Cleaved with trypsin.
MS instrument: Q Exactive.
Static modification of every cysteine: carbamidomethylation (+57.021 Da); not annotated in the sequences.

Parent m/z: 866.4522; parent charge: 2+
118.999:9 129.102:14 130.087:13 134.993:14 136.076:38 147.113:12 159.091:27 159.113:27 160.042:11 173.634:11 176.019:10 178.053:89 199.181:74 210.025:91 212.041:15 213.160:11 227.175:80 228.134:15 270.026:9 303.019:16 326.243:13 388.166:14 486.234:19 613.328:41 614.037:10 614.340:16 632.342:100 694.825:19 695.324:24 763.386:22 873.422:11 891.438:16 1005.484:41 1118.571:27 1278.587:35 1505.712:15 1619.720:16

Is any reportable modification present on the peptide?
No reportable modification.

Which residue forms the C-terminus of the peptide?
Lysine (K).

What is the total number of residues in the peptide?
15 amino acid residues.

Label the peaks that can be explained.
y1-H2O at 129.102; y1-NH3 at 130.087; y1 at 147.113; a2 at 199.181; int(IV) at 213.160; b2 at 227.175; int(VQ) at 228.134; b3 at 326.243; int(VQC) at 388.166; int(PSGMI) at 486.234; b5 at 614.340; y6 at 632.342; y12-H2O^2+ at 694.825; y12-NH3^2+ at 695.324; y7 at 763.386; y8-H2O at 873.422; y8 at 891.438; y9 at 1005.484; y10 at 1118.571; y11 at 1278.587; y13 at 1505.712

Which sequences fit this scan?
IIVQCLNQMPSGMIK
Confidence: 99%

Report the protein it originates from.
NADH dehydrogenase [ubiquinone] iron-sulfur protein 2 (NAD7, P93306), residues 274 to 288; the same sequence is also encoded elsewhere (other genes: 2).

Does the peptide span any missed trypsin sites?
The peptide contains none.

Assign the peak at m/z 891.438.
For m/z 891.438, the assignment is y8: the last 8 residues (QMPSGMIK), charge 1+.

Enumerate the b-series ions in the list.
b2, b3 and b5.